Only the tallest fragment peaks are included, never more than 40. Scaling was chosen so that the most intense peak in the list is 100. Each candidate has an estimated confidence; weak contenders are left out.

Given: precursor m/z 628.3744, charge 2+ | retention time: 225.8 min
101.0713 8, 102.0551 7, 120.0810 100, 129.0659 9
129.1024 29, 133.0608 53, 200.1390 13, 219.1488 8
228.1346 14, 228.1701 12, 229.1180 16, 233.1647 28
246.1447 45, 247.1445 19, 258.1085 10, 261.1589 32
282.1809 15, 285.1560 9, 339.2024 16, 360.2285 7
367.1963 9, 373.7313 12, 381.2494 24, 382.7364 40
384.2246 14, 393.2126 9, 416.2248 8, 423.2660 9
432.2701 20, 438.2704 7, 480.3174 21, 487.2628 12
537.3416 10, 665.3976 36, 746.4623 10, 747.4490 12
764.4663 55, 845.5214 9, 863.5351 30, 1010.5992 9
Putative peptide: QVGVPALVVFLN
Assignment confidence: 99%
Calculated mass: 1254.7336 Da
Precursor mass error: +0.5 ppm
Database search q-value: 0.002
Fragment matches: a1 at 101.07, imm F at 120.08, y1 at 133.06, a2 at 200.14, int. VF-CO at 219.15, b2 at 228.13, y2-NH3 at 229.12, int. FL-CO at 233.16, y2 at 246.14, int. VF at 247.14, int. FL at 261.16, int. PAL at 282.18, b3 at 285.16, int. VFL at 360.23, b4-NH3 at 367.20, int. VPAL at 381.25, b4 at 384.22, y3 at 393.21, int. PALVV at 480.32, b7 at 665.40, b8-H2O at 746.46, b8 at 764.47, b9-H2O at 845.52, b9 at 863.54, b10 at 1010.60

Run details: enzyme=trypsin. Fragmentation was carried out by HCD, with Q Exactive as the instrument.